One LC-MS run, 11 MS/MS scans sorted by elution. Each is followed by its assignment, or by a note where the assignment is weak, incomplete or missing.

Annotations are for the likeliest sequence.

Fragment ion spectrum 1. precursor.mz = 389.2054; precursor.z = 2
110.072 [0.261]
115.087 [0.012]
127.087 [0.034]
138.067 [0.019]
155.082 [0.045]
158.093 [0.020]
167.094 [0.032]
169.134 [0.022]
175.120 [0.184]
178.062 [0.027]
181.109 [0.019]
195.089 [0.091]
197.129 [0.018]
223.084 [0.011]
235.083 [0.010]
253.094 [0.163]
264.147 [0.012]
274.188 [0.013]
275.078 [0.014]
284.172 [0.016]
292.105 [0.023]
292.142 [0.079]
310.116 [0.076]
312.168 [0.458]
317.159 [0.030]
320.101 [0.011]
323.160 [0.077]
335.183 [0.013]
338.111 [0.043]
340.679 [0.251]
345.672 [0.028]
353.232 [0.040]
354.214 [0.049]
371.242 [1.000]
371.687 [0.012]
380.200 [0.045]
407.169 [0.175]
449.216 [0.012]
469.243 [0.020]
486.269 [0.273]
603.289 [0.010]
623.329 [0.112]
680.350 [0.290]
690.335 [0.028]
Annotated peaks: 175.120 -> y1 +R; 274.188 -> y2 +V; 371.242 -> y3 +P; 486.269 -> y4 +D; 623.329 -> y5 +H; 312.168 -> y5^2; 680.350 -> y6 +G; 340.679 -> y6^2; 155.082 -> b2 +PG; 292.142 -> b3 +H; 407.169 -> b4 +D; 603.289 -> b6 +PV; 158.093 -> y1-NH3; 353.232 -> y3-H2O; 354.214 -> y3-NH3; 469.243 -> y4-NH3; 127.087 -> a2; 264.147 -> a3; 380.200 -> precursor-H2O^2; 167.094 -> int. GH-CO; 169.134 -> int. PV-CO; 195.089 -> int. GH; 197.129 -> int. PV; 253.094 -> int. HD; 310.116 -> int. GHD; 449.216 -> int. HDPV; 110.072 -> imm(H)
Putative peptide: PGHDPVR
Estimated probability: 99%
PTMs: none | Molecular formula: C33H52N12O10 | Intensity explained: 91% | Protein match: LLGL scribble cell polarity complex component 2 (LLGL2, Q6P1M3) | Organism: Homo sapiens

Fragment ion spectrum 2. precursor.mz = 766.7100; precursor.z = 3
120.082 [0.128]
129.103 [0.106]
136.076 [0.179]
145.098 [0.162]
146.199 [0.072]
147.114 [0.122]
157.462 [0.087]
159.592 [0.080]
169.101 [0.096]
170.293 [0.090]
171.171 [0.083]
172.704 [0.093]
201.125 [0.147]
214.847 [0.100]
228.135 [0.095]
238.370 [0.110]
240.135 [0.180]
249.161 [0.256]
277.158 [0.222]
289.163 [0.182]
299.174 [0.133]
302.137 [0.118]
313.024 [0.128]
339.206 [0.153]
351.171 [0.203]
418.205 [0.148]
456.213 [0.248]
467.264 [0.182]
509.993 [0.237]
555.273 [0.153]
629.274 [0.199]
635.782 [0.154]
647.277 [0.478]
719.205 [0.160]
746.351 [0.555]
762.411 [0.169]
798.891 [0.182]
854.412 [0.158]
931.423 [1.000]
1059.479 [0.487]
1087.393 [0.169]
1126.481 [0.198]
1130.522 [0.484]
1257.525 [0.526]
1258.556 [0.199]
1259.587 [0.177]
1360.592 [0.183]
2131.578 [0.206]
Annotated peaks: 289.163 -> y2 +NR; 418.205 -> y3 +E; 647.277 -> y5 +ND; 746.351 -> y6 +V; 931.423 -> y8 +GQ; 1059.479 -> y9 +Q; 1130.522 -> y10 +A; 798.891 -> y15^2; 629.274 -> y5-H2O; 854.412 -> y16-NH3^2; 456.213 -> b5-H2O; 555.273 -> b6-H2O; 145.098 -> a2; 228.135 -> int. VQ; 240.135 -> int. PAA; 299.174 -> int. AVQ; 302.137 -> int. SDV; 339.206 -> int. PAAV; 467.264 -> int. PAAVQ
Putative peptide: TASDVVQPAAVQAQGQVNDENR isolated at M+1
Estimated probability: 55%
Also possible: TASDVVQ[+0.9840]PAAVQAQGQVNDENR, probability 30%
Deamidation and a 13C precursor both add about 1 Da.
Protein match: Protein LSM14 homolog B (LSM14B, Q9BX40) | Organism: Homo sapiens

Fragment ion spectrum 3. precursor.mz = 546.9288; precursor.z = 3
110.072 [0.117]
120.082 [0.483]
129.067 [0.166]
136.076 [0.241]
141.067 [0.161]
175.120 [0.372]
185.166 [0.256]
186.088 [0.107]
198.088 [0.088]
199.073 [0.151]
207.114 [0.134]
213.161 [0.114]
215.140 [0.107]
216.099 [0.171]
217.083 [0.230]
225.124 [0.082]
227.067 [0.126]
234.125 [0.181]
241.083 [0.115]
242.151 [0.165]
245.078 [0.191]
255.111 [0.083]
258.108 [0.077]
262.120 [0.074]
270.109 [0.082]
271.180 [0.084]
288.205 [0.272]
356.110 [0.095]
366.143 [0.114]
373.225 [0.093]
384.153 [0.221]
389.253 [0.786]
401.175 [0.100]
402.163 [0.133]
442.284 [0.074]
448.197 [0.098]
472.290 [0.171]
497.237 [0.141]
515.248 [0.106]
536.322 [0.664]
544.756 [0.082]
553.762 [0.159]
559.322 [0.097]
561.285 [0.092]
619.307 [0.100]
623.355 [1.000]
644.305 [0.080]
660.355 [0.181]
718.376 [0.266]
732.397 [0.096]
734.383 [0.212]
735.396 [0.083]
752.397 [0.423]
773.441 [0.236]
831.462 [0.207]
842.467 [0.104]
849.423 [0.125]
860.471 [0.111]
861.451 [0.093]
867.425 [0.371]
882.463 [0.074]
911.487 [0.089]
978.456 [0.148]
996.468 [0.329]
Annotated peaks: 175.120 -> y1 +R; 288.205 -> y2 +L; 389.253 -> y3 +T; 536.322 -> y4 +F; 623.355 -> y5 +S; 752.397 -> y6 +E; 867.425 -> y7 +D; 996.468 -> y8 +E; 619.307 -> y10^2 +LQ; 186.088 -> b3 +GGA; 402.163 -> b5 +SE; 515.248 -> b6 +L; 271.180 -> y2-NH3; 734.383 -> y6-H2O; 978.456 -> y8-H2O; 553.762 -> y9-H2O^2; 255.111 -> b4-H2O; 384.153 -> b5-H2O; 497.237 -> b6-H2O; 129.067 -> int. GA; 198.088 -> int. GAS-H2O; 199.073 -> int. SE-H2O; 215.140 -> int. TL; 216.099 -> int. GAS; 217.083 -> int. SE; 227.067 -> int. ED-H2O; 242.151 -> int. LQ; 245.078 -> int. ED; 258.108 -> int. QE; 120.082 -> imm(F)
Putative peptide: GGASELQEDESFTLR
Estimated probability: 99%
PTMs: none | Molecular formula: C68H107N19O28 | Intensity explained: 64% | Protein match: LLGL scribble cell polarity complex component 2 (LLGL2, Q6P1M3) | Organism: Homo sapiens

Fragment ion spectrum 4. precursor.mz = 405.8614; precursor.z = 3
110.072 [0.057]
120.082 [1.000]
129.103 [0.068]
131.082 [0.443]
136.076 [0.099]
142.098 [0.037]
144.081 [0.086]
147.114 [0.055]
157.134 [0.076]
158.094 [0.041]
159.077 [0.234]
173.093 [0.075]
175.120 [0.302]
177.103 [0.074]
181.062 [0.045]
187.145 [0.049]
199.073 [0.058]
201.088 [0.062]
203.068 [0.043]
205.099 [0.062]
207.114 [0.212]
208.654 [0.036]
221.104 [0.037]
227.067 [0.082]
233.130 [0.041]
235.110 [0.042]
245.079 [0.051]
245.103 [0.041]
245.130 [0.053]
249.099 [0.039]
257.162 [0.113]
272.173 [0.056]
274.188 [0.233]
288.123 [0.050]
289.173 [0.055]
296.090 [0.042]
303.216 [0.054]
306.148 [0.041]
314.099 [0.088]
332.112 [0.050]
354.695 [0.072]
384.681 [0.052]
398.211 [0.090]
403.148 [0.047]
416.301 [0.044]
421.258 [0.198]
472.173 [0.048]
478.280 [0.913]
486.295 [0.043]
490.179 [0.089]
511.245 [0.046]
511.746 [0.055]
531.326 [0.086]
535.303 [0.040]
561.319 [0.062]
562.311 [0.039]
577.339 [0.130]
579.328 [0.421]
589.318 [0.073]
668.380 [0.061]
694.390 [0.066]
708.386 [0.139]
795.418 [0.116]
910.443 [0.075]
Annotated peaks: 175.120 -> y1 +R; 274.188 -> y2 +V; 421.258 -> y3 +F; 478.280 -> y4 +G; 579.328 -> y5 +T; 159.077 -> b2 +SA; 288.123 -> b3 +E; 403.148 -> b4 +D; 490.179 -> b5 +S; 158.094 -> y1-NH3; 257.162 -> y2-NH3; 561.319 -> y5-H2O; 708.386 -> y6-H2O; 354.695 -> y6-H2O^2; 795.418 -> y7-H2O; 398.211 -> y7-H2O^2; 910.443 -> y8-H2O; 472.173 -> b5-H2O; 131.082 -> a2; 173.093 -> int. AE-CO; 177.103 -> int. GF-CO; 201.088 -> int. AE; 203.068 -> int. DS; 205.099 -> int. GF; 207.114 -> int. SF-CO; 227.067 -> int. ED-H2O; 235.110 -> int. SF; 245.079 -> int. ED; 306.148 -> int. FTG; 314.099 -> int. EDS-H2O; 332.112 -> int. EDS; 120.082 -> imm(F)
Putative peptide: SAEDSFTGFVR
Estimated probability: 99%
PTMs: none | Molecular formula: C53H78N14O19 | Intensity explained: 75% | Protein match: LLGL scribble cell polarity complex component 2 (LLGL2, Q6P1M3) | Organism: Homo sapiens

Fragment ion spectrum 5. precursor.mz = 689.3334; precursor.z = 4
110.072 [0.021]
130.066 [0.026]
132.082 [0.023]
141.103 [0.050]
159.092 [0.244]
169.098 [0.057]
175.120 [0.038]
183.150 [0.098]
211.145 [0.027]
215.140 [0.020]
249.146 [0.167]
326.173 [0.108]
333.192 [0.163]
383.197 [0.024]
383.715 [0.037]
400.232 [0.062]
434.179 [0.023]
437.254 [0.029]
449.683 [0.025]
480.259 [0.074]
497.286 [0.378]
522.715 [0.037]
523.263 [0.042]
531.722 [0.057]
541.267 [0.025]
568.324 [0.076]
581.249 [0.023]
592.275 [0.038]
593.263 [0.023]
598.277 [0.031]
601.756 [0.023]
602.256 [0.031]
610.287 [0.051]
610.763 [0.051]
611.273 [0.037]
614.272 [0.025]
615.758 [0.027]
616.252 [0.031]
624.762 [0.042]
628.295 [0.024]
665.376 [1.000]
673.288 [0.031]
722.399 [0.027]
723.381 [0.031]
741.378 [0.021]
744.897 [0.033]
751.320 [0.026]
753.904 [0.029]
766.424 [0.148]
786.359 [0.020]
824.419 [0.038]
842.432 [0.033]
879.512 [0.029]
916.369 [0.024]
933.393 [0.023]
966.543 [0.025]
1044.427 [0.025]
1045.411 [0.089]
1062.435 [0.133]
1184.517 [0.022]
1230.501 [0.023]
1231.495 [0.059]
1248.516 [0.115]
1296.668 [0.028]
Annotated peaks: 175.120 -> y1 +R; 400.232 -> y3 +PQ; 497.286 -> y4 +P; 249.146 -> y4^2; 568.324 -> y5 +A; 665.376 -> y6 +P; 333.192 -> y6^2; 766.424 -> y7 +T; 383.715 -> y7^2; 879.512 -> y8 +L; 966.543 -> y9 +S; 1296.668 -> y13; 753.904 -> y15^2 +PI; 598.277 -> b5; 786.359 -> b7 +ST; 933.393 -> b8 +M[+15.9949]; 1062.435 -> b9 +E; 531.722 -> b9^2; 1248.516 -> b10 +W; 624.762 -> b10^2; 673.288 -> b11^2 +P; 480.259 -> y4-NH3; 744.897 -> y15-H2O^2; 434.179 -> b4-NH3; 581.249 -> b5-NH3; 916.369 -> b8-NH3; 1044.427 -> b9-H2O; 1045.411 -> b9-NH3; 522.715 -> b9-H2O^2; 1184.517 -> b10-CH4SO; 1230.501 -> b10-H2O; 1231.495 -> b10-NH3; 615.758 -> b10-H2O^2; 616.252 -> b10-NH3^2; 141.103 -> int. PA-CO; 169.098 -> int. PA; 183.150 -> int. PI-CO; 211.145 -> int. PI; 215.140 -> int. LT; 326.173 -> int. PID; 383.197 -> int. PIDG; 541.267 -> int. PIDGGT; 110.072 -> imm(H); 159.092 -> imm(W)
Putative peptide: QNAHFSTM[+15.9949]EWPIDGGTSLTPAPPQR
Estimated probability: 99%
PTMs: oxidation on M8 | Molecular formula: C120H180N34O39S | Intensity explained: 86% | Protein match: LLGL scribble cell polarity complex component 2 (LLGL2, Q6P1M3) | Organism: Homo sapiens

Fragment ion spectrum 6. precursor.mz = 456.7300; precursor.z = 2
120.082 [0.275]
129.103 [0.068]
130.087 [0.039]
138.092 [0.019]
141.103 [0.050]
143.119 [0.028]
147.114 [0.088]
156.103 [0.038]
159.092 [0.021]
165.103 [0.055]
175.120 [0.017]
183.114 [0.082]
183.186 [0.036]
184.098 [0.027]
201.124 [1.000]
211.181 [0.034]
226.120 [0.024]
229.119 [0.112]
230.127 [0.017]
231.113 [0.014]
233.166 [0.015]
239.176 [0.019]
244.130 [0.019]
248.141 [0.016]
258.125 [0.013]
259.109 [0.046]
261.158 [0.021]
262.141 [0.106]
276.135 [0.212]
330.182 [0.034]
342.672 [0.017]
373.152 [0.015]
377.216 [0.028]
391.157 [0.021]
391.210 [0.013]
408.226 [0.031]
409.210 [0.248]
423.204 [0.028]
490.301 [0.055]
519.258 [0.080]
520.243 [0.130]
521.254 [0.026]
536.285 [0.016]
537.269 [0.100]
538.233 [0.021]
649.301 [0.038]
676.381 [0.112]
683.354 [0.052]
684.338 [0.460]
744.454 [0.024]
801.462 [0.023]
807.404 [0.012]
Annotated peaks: 147.114 -> y1 +K; 262.141 -> y2 +N[+0.9840]; 409.210 -> y3 +F; 537.269 -> y4 +Q; 684.338 -> y5 +F; 342.672 -> y5^2; 229.119 -> b2 +DL; 129.103 -> y1-H2O; 130.087 -> y1-NH3; 244.130 -> y2-H2O; 519.258 -> y4-H2O; 520.243 -> y4-NH3; 201.124 -> a2; 248.141 -> int. FQ-CO; 276.135 -> int. FQ; 423.204 -> int. FQF; 536.285 -> int. LFQF; 538.233 -> int. FQFN[+0.9840]; 120.082 -> imm(F)
Putative peptide: DLFQFN[+0.9840]K
Estimated probability: 99%
PTMs: deamidation on N6 | Molecular formula: C43H61N9O13 | Intensity explained: 74% | Protein match: LLGL scribble cell polarity complex component 2 (LLGL2, Q6P1M3) | Organism: Homo sapiens

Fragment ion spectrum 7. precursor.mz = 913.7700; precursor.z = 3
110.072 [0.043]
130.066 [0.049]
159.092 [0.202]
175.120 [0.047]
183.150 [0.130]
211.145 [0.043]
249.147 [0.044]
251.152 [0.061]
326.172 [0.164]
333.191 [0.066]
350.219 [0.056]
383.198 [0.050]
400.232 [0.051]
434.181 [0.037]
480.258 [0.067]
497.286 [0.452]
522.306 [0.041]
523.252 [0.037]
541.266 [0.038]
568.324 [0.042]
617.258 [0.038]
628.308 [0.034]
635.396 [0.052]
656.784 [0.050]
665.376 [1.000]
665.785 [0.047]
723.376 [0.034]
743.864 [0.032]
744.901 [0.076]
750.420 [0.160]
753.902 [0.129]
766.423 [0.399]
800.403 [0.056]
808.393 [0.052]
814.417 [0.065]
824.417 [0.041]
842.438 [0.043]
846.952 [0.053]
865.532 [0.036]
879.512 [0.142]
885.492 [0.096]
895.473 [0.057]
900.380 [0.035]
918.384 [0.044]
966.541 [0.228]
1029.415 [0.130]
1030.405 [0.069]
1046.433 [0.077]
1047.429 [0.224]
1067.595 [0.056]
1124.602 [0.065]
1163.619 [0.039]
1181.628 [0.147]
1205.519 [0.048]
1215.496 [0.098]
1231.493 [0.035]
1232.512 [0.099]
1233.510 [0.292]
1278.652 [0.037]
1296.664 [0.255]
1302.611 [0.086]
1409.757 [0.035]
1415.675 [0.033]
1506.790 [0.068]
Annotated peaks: 175.120 -> y1 +R; 400.232 -> y3 +PQ; 497.286 -> y4 +P; 249.147 -> y4^2; 568.324 -> y5 +A; 665.376 -> y6 +P; 333.191 -> y6^2; 766.423 -> y7 +T; 879.512 -> y8 +L; 966.541 -> y9 +S; 1067.595 -> y10 +T; 1124.602 -> y11 +G; 1181.628 -> y12 +G; 1296.664 -> y13 +D; 1409.757 -> y14 +I; 1506.790 -> y15 +P; 753.902 -> y15^2; 846.952 -> y16^2 +W; 918.384 -> b8; 1047.429 -> b9 +E; 1233.510 -> b10 +W; 617.258 -> b10^2; 665.785 -> b11^2 +P; 480.258 -> y4-NH3; 1163.619 -> y12-H2O; 1278.652 -> y13-H2O; 744.901 -> y15-H2O^2; 434.181 -> b4-H2O; 900.380 -> b8-H2O; 1029.415 -> b9-H2O; 1030.405 -> b9-NH3; 1215.496 -> b10-H2O; 656.784 -> b11-H2O^2; 1205.519 -> a10; 183.150 -> int. PI-CO; 211.145 -> int. PI; 326.172 -> int. PID; 383.198 -> int. PIDG; 541.266 -> int. PIDGGT; 110.072 -> imm(H); 159.092 -> imm(W)
Putative peptide: Q[+0.9840]NAHFSTMEWPIDGGTSLTPAPPQR
Estimated probability: 60%
Also possible: QN[+0.9840]AHFSTMEWPIDGGTSLTPAPPQR, probability 40%
Too few site-determining ions to place the modification firmly.
Protein match: LLGL scribble cell polarity complex component 2 (LLGL2, Q6P1M3) | Organism: Homo sapiens

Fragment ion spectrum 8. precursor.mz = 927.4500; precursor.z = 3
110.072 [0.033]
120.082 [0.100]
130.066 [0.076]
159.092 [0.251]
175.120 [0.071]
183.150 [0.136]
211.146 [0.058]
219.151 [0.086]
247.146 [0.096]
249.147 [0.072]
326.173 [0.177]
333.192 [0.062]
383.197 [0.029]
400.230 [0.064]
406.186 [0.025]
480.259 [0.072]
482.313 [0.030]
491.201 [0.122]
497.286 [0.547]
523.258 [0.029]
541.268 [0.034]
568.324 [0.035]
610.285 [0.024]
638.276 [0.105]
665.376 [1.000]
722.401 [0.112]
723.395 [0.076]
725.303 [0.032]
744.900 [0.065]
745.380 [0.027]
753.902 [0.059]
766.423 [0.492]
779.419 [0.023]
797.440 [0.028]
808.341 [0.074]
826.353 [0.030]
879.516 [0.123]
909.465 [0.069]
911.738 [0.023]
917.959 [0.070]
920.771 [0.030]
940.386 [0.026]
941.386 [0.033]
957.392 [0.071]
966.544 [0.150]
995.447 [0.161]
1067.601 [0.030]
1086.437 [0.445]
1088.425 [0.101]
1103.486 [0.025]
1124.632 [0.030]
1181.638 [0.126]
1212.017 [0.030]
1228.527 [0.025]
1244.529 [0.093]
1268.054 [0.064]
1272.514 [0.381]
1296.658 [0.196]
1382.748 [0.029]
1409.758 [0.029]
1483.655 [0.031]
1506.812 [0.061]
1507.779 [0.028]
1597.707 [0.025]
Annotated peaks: 175.120 -> y1 +R; 400.230 -> y3 +PQ; 497.286 -> y4 +P; 249.147 -> y4^2; 568.324 -> y5 +A; 665.376 -> y6 +P; 333.192 -> y6^2; 766.423 -> y7 +T; 879.516 -> y8 +L; 966.544 -> y9 +S; 1067.601 -> y10 +T; 1124.632 -> y11 +G; 1181.638 -> y12 +G; 1296.658 -> y13 +D; 1409.758 -> y14 +I; 1506.812 -> y15 +P; 753.902 -> y15^2; 383.197 -> y3-NH3; 480.259 -> y4-NH3; 744.900 -> y15-H2O^2; 745.380 -> y15-NH3^2; 941.386 -> b8-H2O; 183.150 -> int. PI-CO; 211.146 -> int. PI; 326.173 -> int. PID; 541.268 -> int. PIDGGT; 110.072 -> imm(H); 120.082 -> imm(F); 159.092 -> imm(W)
Putative peptide: [+42.0106]-QNAHFSTMEWPIDGGTSLTPAPPQR
Estimated probability: 99%
PTMs: acetylation on the N-terminus | Molecular formula: C122H182N34O39S | Intensity explained: 61% | Protein match: LLGL scribble cell polarity complex component 2 (LLGL2, Q6P1M3) | Organism: Homo sapiens

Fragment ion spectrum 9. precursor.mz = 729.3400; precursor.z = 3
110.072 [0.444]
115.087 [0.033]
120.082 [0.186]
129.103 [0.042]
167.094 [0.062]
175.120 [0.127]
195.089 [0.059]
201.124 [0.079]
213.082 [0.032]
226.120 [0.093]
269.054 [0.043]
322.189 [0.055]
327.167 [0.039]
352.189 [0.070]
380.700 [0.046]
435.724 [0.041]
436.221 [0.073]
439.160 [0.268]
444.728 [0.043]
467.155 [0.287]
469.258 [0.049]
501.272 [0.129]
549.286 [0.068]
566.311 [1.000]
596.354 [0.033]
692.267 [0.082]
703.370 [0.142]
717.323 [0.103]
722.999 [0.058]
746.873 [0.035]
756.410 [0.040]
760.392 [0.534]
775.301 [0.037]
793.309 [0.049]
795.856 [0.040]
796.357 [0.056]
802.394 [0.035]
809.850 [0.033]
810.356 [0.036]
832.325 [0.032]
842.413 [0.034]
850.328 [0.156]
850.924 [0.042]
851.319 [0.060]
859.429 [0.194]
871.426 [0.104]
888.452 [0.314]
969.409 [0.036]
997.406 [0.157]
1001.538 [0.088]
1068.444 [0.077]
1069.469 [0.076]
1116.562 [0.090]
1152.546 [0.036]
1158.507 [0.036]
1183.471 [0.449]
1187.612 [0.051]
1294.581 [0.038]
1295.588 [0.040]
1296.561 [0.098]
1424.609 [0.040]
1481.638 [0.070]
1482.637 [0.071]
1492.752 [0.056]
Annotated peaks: 175.120 -> y1 +R; 322.189 -> y2 +F; 469.258 -> y3 +F; 566.311 -> y4 +P; 703.370 -> y5 +H; 352.189 -> y5^2; 760.392 -> y6 +G; 380.700 -> y6^2; 888.452 -> y7 +Q; 444.728 -> y7^2; 1001.538 -> y8 +I; 501.272 -> y8^2; 1116.562 -> y9 +D; 1492.752 -> y13; 746.873 -> y13^2; 859.429 -> y15^2 +PQ; 549.286 -> y4-NH3; 871.426 -> y7-NH3; 436.221 -> y7-NH3^2; 802.394 -> y14-NH3^2; 850.924 -> y15-NH3^2; 167.094 -> int. GH-CO; 195.089 -> int. GH; 226.120 -> int. PQ; 327.167 -> int. PQT; 110.072 -> imm(H); 120.082 -> imm(F)
Putative peptide: LGC[+57.0215]HPQTGFADIQGHPFFR isolated at M+1
Estimated probability: 90%
PTMs: carbamidomethylation on C3 | Molecular formula: C99H141N29O26S | Intensity explained: 59% | Protein match: Protein kinase C iota type (PRKCI, P41743) | Organism: Homo sapiens

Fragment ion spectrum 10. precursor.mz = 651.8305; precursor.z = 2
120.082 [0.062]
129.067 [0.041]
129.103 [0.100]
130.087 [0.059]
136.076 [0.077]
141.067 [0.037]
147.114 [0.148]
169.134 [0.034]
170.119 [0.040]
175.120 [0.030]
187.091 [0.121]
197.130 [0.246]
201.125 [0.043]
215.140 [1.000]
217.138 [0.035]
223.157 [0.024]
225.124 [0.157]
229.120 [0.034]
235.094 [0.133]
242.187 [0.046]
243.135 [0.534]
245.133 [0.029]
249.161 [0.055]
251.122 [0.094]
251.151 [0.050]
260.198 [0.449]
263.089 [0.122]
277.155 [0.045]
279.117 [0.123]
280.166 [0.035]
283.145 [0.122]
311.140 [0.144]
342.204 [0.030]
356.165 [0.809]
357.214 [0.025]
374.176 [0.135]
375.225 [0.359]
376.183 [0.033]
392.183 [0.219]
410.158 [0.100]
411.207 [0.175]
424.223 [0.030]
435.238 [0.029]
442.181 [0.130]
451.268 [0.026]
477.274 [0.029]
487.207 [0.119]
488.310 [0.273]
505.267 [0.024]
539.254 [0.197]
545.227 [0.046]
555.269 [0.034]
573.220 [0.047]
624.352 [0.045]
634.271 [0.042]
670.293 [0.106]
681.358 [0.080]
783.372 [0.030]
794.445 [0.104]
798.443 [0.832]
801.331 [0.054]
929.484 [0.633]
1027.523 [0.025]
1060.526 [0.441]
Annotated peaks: 147.114 -> y1 +K; 260.198 -> y2 +L; 375.225 -> y3 +D; 488.310 -> y4 +I; 798.443 -> y6 +FY; 929.484 -> y7 +M; 1060.526 -> y8 +M; 243.135 -> b2 +EL; 374.176 -> b3 +M; 129.103 -> y1-H2O; 130.087 -> y1-NH3; 242.187 -> y2-H2O; 357.214 -> y3-H2O; 225.124 -> b2-H2O; 356.165 -> b3-H2O; 487.207 -> b4-H2O; 634.271 -> b5-H2O; 215.140 -> a2; 201.125 -> int. ID-CO; 217.138 -> int. LM-CO; 229.120 -> int. ID; 235.094 -> int. MM-CO; 245.133 -> int. LM; 249.161 -> int. YI-CO; 251.122 -> int. MF-CO; 263.089 -> int. MM; 277.155 -> int. YI; 279.117 -> int. MF; 283.145 -> int. FY-CO; 311.140 -> int. FY; 342.204 -> int. IDL; 392.183 -> int. YID; 410.158 -> int. MMF; 424.223 -> int. FYI; 442.181 -> int. MFY; 505.267 -> int. YIDL; 539.254 -> int. FYID; 555.269 -> int. MFYI; 573.220 -> int. MMFY; 120.082 -> imm(F); 136.076 -> imm(Y)
Putative peptide: ELMMFYIDLK
Estimated probability: 99%
PTMs: none | Molecular formula: C61H95N11O16S2 | Intensity explained: 85% | Protein match: DDB1- and CUL4-associated factor 1 (DCAF1, Q9Y4B6) | Organism: Homo sapiens
Probably co-isolated: HLPSPPTLDSIITEYLR (3+, m/z 651.36): 175.120 -> y1; 251.151 -> b2; 435.238 -> b4; 451.268 -> y3; 681.358 -> y5; 794.445 -> y6

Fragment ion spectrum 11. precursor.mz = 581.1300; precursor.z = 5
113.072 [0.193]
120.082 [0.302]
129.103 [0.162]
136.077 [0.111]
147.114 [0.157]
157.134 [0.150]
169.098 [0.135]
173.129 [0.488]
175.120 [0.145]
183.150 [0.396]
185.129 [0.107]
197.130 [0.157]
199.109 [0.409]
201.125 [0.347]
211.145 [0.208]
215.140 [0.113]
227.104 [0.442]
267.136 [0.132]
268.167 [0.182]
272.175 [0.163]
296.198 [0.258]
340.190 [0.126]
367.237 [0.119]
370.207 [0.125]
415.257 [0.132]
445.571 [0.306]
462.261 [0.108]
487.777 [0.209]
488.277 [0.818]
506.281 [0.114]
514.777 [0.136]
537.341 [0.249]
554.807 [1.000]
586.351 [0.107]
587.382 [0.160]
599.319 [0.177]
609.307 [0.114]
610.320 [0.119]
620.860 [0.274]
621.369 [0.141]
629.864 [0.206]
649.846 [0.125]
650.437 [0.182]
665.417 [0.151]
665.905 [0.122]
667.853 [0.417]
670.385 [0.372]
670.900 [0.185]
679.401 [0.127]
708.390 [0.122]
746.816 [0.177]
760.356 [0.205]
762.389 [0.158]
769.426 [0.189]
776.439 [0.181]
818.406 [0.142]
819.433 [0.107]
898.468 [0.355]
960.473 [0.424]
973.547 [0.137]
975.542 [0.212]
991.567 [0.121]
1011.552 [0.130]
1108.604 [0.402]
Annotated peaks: 147.114 -> y1 +K; 462.261 -> y4 +DLS; 599.319 -> y5 +H; 769.426 -> y7 +VA; 898.468 -> y8 +E; 1011.552 -> y9 +L; 506.281 -> y9^2; 1108.604 -> y10 +P; 554.807 -> y10^2; 370.207 -> y10^3; 667.853 -> y12^2 +PE; 445.571 -> y12^3; 169.098 -> b2 +AP; 268.167 -> b3 +V; 367.237 -> b4 +V; 537.341 -> b6 +GI; 586.351 -> b12^2; 629.864 -> b13^2 +S; 679.401 -> b14^2 +V; 129.103 -> y1-H2O; 610.320 -> y11-H2O^2; 620.860 -> b13-H2O^2; 296.198 -> int. PVV; 340.190 -> int. LPE
Putative peptide: APVVGILVLDGHSVPLPEPLEVAHDLSK
Estimated probability: 99%
PTMs: none | Molecular formula: C133H217N33O39 | Intensity explained: 39% | Protein match: LLGL scribble cell polarity complex component 2 (LLGL2, Q6P1M3) | Organism: Homo sapiens

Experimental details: Organism(s): Homo sapiens. The protease used was trypsin. Fragmented using HCD.